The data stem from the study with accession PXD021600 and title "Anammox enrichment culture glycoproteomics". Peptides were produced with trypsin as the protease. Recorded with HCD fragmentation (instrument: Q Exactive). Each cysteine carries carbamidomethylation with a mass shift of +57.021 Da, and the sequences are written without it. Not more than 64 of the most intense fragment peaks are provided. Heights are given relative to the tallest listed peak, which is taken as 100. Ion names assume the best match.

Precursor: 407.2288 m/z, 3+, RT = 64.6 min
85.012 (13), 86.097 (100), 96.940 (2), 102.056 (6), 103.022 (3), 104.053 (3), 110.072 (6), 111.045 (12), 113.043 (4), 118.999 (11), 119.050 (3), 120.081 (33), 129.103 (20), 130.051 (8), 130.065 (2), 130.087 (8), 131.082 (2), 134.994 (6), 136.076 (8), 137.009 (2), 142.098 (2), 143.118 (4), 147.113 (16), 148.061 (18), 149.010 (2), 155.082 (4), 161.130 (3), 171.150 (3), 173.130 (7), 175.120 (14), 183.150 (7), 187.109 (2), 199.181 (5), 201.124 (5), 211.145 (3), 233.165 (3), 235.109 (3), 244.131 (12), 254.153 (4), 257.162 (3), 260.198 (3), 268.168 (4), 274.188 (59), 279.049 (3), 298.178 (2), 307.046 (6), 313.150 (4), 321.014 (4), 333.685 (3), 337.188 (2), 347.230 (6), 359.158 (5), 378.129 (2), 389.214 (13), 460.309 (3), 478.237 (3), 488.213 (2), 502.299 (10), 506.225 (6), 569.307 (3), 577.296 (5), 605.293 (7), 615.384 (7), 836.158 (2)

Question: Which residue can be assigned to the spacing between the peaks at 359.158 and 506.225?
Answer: Taking the difference yields 147.067, in agreement with phenylalanine (F), residue mass 147.068.

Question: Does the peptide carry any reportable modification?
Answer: No modifications to list.

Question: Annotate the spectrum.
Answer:
175.12,y1
274.19,y2
389.21,y3
502.30,y4
615.38,y5
244.13,b2
359.16,b3
506.23,b4
605.29,b5
257.16,y2-NH3
488.21,b4-H2O
577.30,a5
378.13,internal DDF
86.10,immonium L/I
120.08,immonium F

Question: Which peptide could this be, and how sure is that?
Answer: KDDFVLLDVR
P(correct): 99%

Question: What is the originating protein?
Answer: Putative pyridine nucleotide-disulfide oxidoreductase (nox, Q1Q0R7, Kuenenia stuttgartiensis), residues 471 to 480.

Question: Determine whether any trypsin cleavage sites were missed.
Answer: 1 skipped, after K1.